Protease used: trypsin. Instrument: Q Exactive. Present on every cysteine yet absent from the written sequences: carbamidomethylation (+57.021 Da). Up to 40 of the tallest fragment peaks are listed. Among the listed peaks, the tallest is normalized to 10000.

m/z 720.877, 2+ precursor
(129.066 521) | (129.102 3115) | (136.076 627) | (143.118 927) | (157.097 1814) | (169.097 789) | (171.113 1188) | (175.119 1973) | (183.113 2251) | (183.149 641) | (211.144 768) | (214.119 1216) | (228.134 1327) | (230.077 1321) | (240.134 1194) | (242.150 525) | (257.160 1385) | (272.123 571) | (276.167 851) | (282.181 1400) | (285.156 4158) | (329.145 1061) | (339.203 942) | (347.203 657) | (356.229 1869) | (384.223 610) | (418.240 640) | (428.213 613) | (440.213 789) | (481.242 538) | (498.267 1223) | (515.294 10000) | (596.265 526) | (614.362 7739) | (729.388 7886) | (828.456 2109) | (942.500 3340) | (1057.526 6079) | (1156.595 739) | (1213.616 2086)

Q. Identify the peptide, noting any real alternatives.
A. AGVGVDNVDVPAATR (99%)

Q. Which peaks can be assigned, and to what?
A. 129.066 = b2, 129.102 = internal-GV-CO, 157.097 = internal-GV, 169.097 = internal-PA, 175.119 = y1, 214.119 = internal-NV, 228.134 = b3, 230.077 = internal-DN, 240.134 = internal-PAA, 257.160 = a4, 272.123 = internal-GVD, 276.167 = y2, 285.156 = b4, 329.145 = internal-VDN, 339.203 = internal-VPAA, 347.203 = y3, 356.229 = a5, 384.223 = b5, 418.240 = y4, 428.213 = internal-VDNV, 481.242 = b6-H2O, 498.267 = y5-NH3, 515.294 = y5, 596.265 = b7-NH3, 614.362 = y6, 729.388 = y7, 828.456 = y8, 942.500 = y9, 1057.526 = y10, 1156.595 = y11, 1213.616 = y12

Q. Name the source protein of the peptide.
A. D-3-phosphoglycerate dehydrogenase (Synpcc7942_1501, Q31N38), residues 87 to 101.

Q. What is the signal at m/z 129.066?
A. The peak at m/z 129.066 is b2: the first 2 residues (AG), charge 1+.

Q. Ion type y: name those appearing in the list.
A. y1, y2, y3, y4, y5, y6, y7, y8, y9, y10, y11 and y12.